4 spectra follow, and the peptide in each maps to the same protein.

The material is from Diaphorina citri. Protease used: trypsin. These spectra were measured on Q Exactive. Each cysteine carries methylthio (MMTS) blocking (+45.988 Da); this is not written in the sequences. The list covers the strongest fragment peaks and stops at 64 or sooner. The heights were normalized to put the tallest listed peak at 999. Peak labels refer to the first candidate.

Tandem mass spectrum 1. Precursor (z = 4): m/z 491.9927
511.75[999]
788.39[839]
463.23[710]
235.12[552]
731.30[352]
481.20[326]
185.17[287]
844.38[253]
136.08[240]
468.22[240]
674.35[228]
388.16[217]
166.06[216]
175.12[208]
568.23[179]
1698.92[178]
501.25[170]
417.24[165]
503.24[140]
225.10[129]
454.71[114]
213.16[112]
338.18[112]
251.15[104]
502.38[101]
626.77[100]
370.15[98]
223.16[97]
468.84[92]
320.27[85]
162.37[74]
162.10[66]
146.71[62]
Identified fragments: y1+ +R at 175.12, y3+ +IE at 417.24, y5+ +QE at 674.35, y6+ +N at 788.39, y7++ +H at 463.23, y8++ +P at 511.75, y10++ +DD at 626.77, b2+ +VL at 213.16, y7-NH3++ at 454.71, y8-NH3++ at 503.24, a2+ at 185.17, internal HI-CO at 223.16, internal SH at 225.10, internal PH at 235.12, internal HI at 251.15, internal SHI at 338.18, internal YSH-H2O at 370.15, internal YSH at 388.16, internal HIDD at 481.20, immonium Y at 136.08
Possible identities:
1) VLYSHIDDPHNQEIER [99%]

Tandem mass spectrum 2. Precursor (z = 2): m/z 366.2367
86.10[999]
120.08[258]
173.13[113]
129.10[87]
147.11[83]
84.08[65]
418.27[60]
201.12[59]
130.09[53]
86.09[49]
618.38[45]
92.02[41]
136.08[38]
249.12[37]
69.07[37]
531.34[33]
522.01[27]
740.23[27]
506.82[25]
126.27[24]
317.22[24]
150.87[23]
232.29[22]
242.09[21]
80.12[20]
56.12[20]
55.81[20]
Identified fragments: y1+ +K at 147.11, y3+ +GL at 317.22, y4+ +T at 418.27, y5+ +I at 531.34, y6+ +S at 618.38, b2+ +IS at 201.12, y1-H2O+ at 129.10, y1-NH3+ at 130.09, a2+ at 173.13, immonium K-NH3 at 84.08, immonium L/I at 86.10
Possible identities:
1) ISITGLK [98%]

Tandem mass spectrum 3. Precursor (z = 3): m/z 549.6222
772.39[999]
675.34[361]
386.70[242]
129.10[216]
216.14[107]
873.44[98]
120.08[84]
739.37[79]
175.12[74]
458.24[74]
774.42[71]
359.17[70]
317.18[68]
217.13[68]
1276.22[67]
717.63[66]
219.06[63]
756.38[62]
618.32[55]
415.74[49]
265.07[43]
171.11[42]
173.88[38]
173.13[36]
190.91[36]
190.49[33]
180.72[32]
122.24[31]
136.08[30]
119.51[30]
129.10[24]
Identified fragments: y1+ +R at 175.12, y5+ at 618.32, y7+ +PG at 772.39, y7++ at 386.70, y8+ +T at 873.44, b2+ +SK at 216.14, b3+ +T at 317.18, b6+ +PFN at 675.34, b7+ +V at 774.42, internal PFN at 359.17, internal PFNV at 458.24, immonium F at 120.08
Possible identities:
1) SKTPFNVTPGSEQVR [99%]

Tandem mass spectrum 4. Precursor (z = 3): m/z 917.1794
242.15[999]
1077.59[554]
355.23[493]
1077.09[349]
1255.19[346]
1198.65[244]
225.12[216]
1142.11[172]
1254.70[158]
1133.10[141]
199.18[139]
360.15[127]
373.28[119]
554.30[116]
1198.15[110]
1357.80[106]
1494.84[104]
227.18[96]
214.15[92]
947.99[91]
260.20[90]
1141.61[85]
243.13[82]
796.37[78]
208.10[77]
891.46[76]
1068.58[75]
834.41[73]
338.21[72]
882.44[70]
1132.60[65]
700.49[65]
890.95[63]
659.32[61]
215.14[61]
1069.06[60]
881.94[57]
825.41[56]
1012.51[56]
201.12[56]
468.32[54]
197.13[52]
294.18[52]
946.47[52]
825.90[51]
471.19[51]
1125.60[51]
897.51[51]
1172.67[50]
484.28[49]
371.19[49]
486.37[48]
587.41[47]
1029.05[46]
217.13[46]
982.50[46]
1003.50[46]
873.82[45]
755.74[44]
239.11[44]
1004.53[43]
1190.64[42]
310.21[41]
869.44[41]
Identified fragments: y2+ +IK at 260.20, y3+ +L at 373.28, y4+ +I at 486.37, y5+ +T at 587.41, y6+ +L at 700.49, y10+ at 1172.67, y12+ +GK at 1357.80, y13+ +H at 1494.84, y15++ +IW at 897.51, y18++ +PFD at 1077.09, y19++ +E at 1141.61, y20++ +L at 1198.15, y21++ +L at 1254.70, b2+ +LQ at 242.15, b3+ +L at 355.23, b4+ +L at 468.32, b19++ at 1132.60, y18-NH3++ at 1068.58, y19-NH3++ at 1133.10, b2-NH3+ at 225.12, b3-NH3+ at 338.21, a2+ at 214.15, internal LT-H2O at 197.13, internal LL-CO at 199.18, internal LT at 215.14, internal LL at 227.18, internal PFD at 360.15, internal QLLE at 484.28, internal PFDIW at 659.32, internal PFDIWH at 796.37, y18++ isotope at 1077.59, y19++ isotope at 1142.11, y20++ isotope at 1198.65, y21++ isotope at 1255.19
Possible identities:
1) LQLLEPFDIWHGKDLEDLTILIK [99%]

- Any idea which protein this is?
  Aconitate hydratase, mitochondrial (LOC103510188, A0A3Q0IZI1).

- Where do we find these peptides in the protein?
  VLYSHIDDPHNQEIER (74-89), SKTPFNVTPGSEQVR (416-430), LQLLEPFDIWHGKDLEDLTILIK (571-593), ISITGLK (730-736).

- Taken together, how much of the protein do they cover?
  A total of 61 of 788 residues (8%).